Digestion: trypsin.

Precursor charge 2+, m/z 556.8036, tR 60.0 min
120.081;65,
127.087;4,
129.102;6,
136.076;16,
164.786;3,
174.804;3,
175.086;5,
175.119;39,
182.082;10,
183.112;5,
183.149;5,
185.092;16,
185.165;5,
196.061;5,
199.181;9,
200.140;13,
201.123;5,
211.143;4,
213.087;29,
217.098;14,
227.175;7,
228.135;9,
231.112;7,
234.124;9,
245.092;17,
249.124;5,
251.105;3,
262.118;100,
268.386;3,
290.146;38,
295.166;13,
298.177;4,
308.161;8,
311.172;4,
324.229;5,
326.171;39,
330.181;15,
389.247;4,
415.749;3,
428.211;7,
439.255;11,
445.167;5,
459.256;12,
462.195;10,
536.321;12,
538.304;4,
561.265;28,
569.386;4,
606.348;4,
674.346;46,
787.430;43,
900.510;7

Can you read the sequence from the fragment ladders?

The 2+ precursor ion, m/z 556.8036, has neutral mass 1111.593 Da.

We read the y series from the C-terminus, starting from water plus a proton (19.018):
y1 175.119: +156.101 = R
y2 290.146: +115.027 = D
y4 462.195: +172.049 = tentatively D + G, order unknown
y5 561.265: +99.070 = V
y6 674.346: +113.081 = L/I
y7 787.430: +113.084 = L/I
y8 900.510: +113.080 = L/I
MH+ exceeds the last y ion by 212.09, corresponding to tentatively D + P, order unknown

b series, read from the N-terminus, starting from a proton (1.007):
b2 213.087: +212.080 = tentatively D + P, order unknown
b3 326.171: +113.084 = L/I
b4 439.255: +113.084 = L/I

That gives (212.080 Da)LLLV(172.049 Da)DR; these steps do not settle the rest. Read L as L or I.

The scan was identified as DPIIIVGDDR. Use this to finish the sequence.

212.080 = DP (calculated 212.080)
172.049 = GD (calculated 172.048)
The peptide's calculated mass is 1111.587 Da.

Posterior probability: 99%
Annotated peaks: 175.119 y1, 183.149 int PI-CO, 185.092 a2, 199.181 int II-CO, 211.143 int PI, 213.087 b2, 227.175 int II, 290.146 y2, 298.177 a3, 308.161 b3-H2O, 324.229 int PII, 326.171 b3, 439.255 b4, 445.167 y4-NH3, 462.195 y4, 561.265 y5, 674.346 y6, 787.430 y7, 900.510 y8